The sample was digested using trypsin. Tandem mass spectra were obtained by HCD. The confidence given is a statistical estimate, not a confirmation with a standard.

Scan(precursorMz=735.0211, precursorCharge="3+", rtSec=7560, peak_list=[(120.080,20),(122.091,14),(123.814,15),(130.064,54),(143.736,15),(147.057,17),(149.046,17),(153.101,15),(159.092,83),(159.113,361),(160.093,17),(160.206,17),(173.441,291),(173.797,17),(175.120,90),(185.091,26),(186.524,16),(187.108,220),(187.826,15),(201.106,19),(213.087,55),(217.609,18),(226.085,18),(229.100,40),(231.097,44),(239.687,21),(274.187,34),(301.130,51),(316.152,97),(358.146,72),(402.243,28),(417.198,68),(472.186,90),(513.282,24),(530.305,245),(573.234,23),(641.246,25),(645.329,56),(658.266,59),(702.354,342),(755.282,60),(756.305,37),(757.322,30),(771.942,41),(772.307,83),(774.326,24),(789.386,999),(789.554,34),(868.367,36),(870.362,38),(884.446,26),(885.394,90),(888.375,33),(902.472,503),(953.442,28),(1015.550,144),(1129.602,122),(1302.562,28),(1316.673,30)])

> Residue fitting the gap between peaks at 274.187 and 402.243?
Subtraction gives 128.056, which matches the residue mass of glutamine (Q) (128.059).

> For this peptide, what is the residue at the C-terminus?
R = arginine.

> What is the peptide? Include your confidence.
SVETPMENWNLLSGDQQVR (confidence 0.99)

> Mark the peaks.
175.120 = y1, 274.187 = y2, 402.243 = y3, 530.305 = y4, 645.329 = y5, 702.354 = y6, 789.386 = y7, 902.472 = y8, 1015.550 = y9, 1129.602 = y10, 187.108 = b2, 316.152 = b3, 417.198 = b4, 774.326 = b7, 888.375 = b8, 513.282 = y4-17, 884.446 = y8-18, 870.362 = b8-18, 159.113 = a2, 201.106 = internal-PM-28, 213.087 = internal-ET-18, 229.100 = internal-PM, 231.097 = internal-ET, 301.130 = internal-NW, 358.146 = internal-PME, 472.186 = internal-PMEN, 658.266 = internal-PMENW, 772.307 = internal-PMENWN, 159.092 = W immonium